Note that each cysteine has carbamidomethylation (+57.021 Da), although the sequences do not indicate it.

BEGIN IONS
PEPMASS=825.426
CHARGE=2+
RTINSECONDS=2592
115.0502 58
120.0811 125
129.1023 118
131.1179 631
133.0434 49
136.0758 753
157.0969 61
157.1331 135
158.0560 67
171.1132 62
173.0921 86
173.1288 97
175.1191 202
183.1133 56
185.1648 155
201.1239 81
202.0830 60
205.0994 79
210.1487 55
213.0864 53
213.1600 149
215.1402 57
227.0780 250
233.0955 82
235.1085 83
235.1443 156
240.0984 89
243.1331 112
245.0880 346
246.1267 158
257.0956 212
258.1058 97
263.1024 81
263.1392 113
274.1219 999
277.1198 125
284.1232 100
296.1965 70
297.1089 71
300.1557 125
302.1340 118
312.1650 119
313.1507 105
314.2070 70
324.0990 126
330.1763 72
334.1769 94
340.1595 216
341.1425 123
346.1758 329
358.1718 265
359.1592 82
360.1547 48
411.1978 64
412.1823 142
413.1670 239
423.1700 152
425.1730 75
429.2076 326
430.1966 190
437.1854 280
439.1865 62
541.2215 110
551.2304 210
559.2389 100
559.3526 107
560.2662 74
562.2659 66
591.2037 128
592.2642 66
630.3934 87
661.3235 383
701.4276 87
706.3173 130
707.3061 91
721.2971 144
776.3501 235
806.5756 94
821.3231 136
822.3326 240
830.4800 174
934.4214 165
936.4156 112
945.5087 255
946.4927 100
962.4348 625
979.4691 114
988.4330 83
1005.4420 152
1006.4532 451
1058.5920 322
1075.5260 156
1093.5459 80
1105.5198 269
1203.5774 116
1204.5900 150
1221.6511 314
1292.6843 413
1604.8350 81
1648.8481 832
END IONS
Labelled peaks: y5 559.3526; y6 +A 630.3934; y7 +A 701.4276; y8 +E 830.4800; y9 +D 945.5087; y10 +L 1058.5920; y11 +Y 1221.6511; y12 +A 1292.6843; b1 +(+43.01)-N 158.0560; b2 +S 245.0880; b3 +I 358.1718; b4 +A 429.2076; b5 +Y 592.2642; y1-18 129.1023; b2-18 227.0780; b3-18 340.1595; b3-17 341.1425; b4-18 411.1978; b4-17 412.1823; a3 330.1763; Imm-Y 136.0758
Shortlist:
#1 (+43.01)-NSIAYLDEAAGNLKK (confidence 0.65)
Neutral mass: 1648.837 Da

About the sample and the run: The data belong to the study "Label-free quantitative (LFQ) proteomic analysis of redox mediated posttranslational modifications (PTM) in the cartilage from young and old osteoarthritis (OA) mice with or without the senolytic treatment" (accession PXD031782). Species: Mus musculus. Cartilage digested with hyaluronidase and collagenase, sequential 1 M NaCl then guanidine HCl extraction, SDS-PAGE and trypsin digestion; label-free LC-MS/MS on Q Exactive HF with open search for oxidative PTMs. Sample details: strain: C57BL/6; material: knee joint cartilage; health: osteoarthritis (anterior cruciate ligament transection). Digested with trypsin. Source instrument: Q Exactive HF.